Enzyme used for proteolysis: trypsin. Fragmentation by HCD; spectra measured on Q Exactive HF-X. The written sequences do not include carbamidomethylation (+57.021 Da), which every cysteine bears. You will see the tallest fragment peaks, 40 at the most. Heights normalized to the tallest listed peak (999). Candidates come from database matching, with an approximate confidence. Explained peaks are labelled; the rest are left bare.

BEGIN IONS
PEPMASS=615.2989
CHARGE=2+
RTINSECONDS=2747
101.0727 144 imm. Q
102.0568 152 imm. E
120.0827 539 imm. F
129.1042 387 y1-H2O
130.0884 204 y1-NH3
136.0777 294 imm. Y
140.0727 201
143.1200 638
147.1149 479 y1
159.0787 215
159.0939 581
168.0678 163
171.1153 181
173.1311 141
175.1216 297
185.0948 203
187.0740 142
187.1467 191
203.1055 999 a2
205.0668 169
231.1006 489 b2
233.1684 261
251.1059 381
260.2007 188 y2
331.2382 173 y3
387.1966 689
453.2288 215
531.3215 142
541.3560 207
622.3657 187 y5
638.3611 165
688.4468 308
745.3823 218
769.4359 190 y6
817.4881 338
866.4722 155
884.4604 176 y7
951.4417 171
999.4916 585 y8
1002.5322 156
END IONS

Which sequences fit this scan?
TEDDFYQALK - 0.99